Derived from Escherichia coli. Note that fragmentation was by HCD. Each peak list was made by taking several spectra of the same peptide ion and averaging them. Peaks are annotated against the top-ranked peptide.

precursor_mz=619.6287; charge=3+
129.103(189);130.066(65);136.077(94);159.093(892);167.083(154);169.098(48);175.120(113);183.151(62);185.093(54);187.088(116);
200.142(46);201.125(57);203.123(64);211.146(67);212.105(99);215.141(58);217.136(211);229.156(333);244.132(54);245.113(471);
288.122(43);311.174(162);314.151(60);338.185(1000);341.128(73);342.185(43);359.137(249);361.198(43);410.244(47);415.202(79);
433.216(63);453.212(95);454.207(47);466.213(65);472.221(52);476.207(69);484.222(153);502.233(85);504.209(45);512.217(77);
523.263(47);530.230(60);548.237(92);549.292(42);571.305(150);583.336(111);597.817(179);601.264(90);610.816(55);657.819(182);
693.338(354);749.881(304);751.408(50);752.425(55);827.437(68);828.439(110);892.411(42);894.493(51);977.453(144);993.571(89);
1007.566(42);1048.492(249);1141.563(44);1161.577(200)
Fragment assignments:
* 175.120 = y1
* 338.185 = y2
* 453.212 = y3
* 657.819 = y10++
* 693.338 = y11++
* 749.881 = y12++
* 359.137 = b3
* 472.221 = b4
* 341.128 = b3-H2O
* 454.207 = b4-H2O
* 201.125 = internal VT
* 136.077 = imm(Y)
* 159.093 = imm(W)
ID: DGWLAGVTWFRN(deam)DYR, highly likely
Molecular formula: C86H117N23O24 | Calculated monoisotopic mass: 1855.8642 Da | Source protein: Ferrienterobactin receptor (fepA, P05825) | Protein positions: 541-555 | Taxon: Escherichia coli | Order not fixed by the main ion series: D1-W3, G6-N12